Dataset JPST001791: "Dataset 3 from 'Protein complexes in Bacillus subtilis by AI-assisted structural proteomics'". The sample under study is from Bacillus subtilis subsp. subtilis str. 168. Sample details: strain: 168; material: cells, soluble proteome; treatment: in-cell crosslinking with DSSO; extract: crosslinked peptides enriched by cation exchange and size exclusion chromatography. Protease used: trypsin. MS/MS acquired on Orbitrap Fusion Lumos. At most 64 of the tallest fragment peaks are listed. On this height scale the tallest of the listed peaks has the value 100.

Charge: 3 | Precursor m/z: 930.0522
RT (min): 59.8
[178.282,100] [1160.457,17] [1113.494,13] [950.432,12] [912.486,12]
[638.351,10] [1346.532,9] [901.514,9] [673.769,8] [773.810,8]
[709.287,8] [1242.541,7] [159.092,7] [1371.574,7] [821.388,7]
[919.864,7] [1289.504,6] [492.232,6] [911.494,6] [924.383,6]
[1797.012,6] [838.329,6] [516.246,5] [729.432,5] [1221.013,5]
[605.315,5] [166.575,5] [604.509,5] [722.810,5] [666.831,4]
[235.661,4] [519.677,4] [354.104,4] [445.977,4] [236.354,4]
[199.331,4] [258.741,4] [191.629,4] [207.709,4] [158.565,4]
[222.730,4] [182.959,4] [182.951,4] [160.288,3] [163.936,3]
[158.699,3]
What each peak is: 492.232 y4, 605.315 y5 +I, 821.388 y7 +DT, 950.432 y8 +E, 1113.494 y9 +Y, 1242.541 y10 +E, 1371.574 y11 +E, 1221.013 y20++, 1160.457 b10, 1346.532 b11 +W, 673.769 b11++, 709.287 b12++ +A, 773.810 b13++ +E, 838.329 b14++ +E, 919.864 b15++ +Y, 924.383 precursor-NH3+++, 159.092 imm(W)
Hits:
1. MTDPDREDEAWAEEYEDTIDTEK: 0.90
Modifications: none
Chemical formula: C116H170N28O50S
Calculated mass: 2787.1341 Da
Precursor error: +0.2 ppm
Bond coverage: 10 of 22
Source protein: TPR repeat-containing protein YsoA (ysoA, P94569)